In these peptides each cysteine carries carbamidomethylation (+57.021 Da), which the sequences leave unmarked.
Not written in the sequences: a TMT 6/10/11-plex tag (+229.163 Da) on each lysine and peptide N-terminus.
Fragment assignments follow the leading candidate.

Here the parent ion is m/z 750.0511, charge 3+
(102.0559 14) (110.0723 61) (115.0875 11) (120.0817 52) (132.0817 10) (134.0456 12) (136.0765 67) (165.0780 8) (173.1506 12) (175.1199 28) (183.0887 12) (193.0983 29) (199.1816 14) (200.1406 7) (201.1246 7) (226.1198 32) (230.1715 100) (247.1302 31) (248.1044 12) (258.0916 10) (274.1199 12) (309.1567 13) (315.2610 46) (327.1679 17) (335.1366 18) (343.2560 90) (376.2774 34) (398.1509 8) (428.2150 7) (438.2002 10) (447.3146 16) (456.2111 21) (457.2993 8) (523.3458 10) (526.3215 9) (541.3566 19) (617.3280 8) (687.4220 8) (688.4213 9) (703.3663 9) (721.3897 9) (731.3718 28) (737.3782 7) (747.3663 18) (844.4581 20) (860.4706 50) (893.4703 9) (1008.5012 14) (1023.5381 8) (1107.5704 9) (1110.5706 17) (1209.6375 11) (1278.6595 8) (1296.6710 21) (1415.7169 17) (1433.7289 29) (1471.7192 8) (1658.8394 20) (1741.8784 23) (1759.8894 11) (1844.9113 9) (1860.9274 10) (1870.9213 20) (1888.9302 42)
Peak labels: 102.0559 imm(E) | 110.0723 imm(H) | 120.0817 imm(F) | 134.0456 y1 | 136.0765 imm(Y) | 226.1198 internal-PQ | 230.1715 intact tag | 247.1302 y2 | 309.1567 internal-PQT-H2O | 315.2610 a1 | 327.1679 internal-PQT | 343.2560 b1 | 456.2111 internal-PQTE | 523.3458 b3-H2O | 541.3566 b3 | 688.4213 b4 | 860.4706 b6 | 1023.5381 b7 | 1110.5706 b8 | 1209.6375 b9 | 1278.6595 b10-H2O | 1296.6710 b10 | 1415.7169 b11-H2O | 1433.7289 b11 | 1658.8394 b13 | 1741.8784 b14-H2O | 1759.8894 b14 | 1860.9274 a15 | 1870.9213 b15-H2O | 1888.9302 b15
Peptide matches:
* IPTFGDYSVSHPQTELLD, 0.99
Theoretical neutral mass: 2247.1262 Da
Intensity explained: 67%
Backbone bonds with an ion: 14 of 17
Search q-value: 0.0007
Protein: Beta protein (H16_A0011, Q0KFQ8)
Measured neutral mass: 2247.131 Da

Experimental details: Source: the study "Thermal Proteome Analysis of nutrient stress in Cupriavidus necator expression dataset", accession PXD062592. Sample: Cupriavidus necator H16. Conditions of this sample: strain: H16; material: cells. Proteins were cut into peptides with trypsin. Note that the instrument was Q Exactive. Fragment m/z values are singly charged equivalents where a charge could be assigned, and as recorded otherwise.